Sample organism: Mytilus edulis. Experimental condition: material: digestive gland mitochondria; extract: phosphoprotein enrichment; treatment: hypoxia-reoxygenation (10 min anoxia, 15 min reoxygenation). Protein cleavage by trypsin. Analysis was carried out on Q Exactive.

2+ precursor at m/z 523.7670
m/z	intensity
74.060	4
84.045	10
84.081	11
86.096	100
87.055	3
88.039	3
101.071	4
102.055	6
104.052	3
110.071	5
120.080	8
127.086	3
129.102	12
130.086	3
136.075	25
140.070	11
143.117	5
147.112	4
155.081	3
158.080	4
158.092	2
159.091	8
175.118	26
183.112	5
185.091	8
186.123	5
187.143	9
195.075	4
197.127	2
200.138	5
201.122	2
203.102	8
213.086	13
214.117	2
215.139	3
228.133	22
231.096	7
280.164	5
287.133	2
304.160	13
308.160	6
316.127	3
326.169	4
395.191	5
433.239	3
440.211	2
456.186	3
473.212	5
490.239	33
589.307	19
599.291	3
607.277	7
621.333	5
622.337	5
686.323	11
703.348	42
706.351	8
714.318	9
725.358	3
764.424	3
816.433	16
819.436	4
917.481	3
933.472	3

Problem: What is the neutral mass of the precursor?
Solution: From (m/z − 1.00728) × 2 we get 1045.519 Da.

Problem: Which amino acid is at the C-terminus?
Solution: Arginine (R)

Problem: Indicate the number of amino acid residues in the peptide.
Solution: It has 8 residues.

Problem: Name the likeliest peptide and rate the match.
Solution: ETINVWER
P(correct): 99%

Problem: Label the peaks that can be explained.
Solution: 74.060 (imm. T) | 84.045 (imm. E-H2O) | 86.096 (imm. L/I) | 87.055 (imm. N) | 102.055 (a1) | 158.092 (y1-NH3) | 159.091 (imm. W) | 175.118 (y1) | 186.123 (int NV-CO) | 187.143 (int TI-CO) | 197.127 (int TI-H2O) | 200.138 (int IN-CO) | 203.102 (a2) | 213.086 (b2-H2O) | 214.117 (int NV) | 215.139 (int TI) | 228.133 (int IN) | 231.096 (b2) | 287.133 (y2-NH3) | 304.160 (y2) | 316.127 (int WE) | 326.169 (b3-H2O) | 440.211 (b4-H2O) | 473.212 (y3-NH3) | 490.239 (y3) | 589.307 (y4) | 686.323 (y5-NH3) | 703.348 (y5) | 725.358 (b6-H2O) | 816.433 (y6) | 917.481 (y7)

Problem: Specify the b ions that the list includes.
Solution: b2.

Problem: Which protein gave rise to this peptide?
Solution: AASS (MEDL_1587, A0A8S3PRE3), residues 39 to 46.

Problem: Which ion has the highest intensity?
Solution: Peak m/z 86.096 -> imm. L/I: the immonium ion of leucine or isoleucine.